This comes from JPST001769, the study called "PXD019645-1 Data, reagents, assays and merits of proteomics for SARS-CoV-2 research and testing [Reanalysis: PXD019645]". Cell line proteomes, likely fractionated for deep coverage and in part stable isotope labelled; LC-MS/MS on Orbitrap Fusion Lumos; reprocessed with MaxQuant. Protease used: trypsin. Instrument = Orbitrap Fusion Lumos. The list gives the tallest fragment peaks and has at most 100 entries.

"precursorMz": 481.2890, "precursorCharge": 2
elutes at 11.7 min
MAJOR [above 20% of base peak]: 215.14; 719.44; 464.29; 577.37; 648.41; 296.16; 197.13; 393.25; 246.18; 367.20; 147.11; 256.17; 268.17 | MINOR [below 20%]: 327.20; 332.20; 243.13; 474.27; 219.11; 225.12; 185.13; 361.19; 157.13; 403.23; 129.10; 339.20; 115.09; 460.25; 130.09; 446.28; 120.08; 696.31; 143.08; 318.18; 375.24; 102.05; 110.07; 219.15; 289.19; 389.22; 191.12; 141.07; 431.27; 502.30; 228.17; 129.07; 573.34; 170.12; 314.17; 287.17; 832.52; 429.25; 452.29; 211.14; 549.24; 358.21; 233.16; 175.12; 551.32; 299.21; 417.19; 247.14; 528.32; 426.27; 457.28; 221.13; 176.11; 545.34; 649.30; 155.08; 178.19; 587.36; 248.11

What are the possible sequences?
ELAAIAFVK - confident

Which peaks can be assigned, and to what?
215.14 (a2+); 719.44 (y7+); 464.29 (y4+); 577.37 (y5+); 648.41 (y6+); 296.16 (b3-H2O+); 393.25 (y3+); 246.18 (y2+); 367.20 (b4-H2O+); 147.11 (y1+); 256.17 (int(LAA)); 327.20 (int(AAIA)); 332.20 (int(IAF)); 243.13 (b2+); 219.11 (int(AF)); 225.12 (b2-H2O+); 185.13 (int(LA)); 157.13 (int(LA-CO)); 129.10 (y1-H2O+); 115.09 (int(AA-CO)); 130.09 (y1-NH3+); 446.28 (y4-H2O+); 120.08 (imm. F); 143.08 (int(AA)); 318.18 (int(AFV)); 375.24 (y3-H2O+); 102.05 (a1+); 219.15 (int(FV-CO)); 289.19 (y5++); 191.12 (int(AF-CO)); 431.27 (int(IAFV)); 228.17 (y2-H2O+); 314.17 (b3+); 832.52 (y8+); 551.32 (b6-H2O+); 247.14 (int(FV))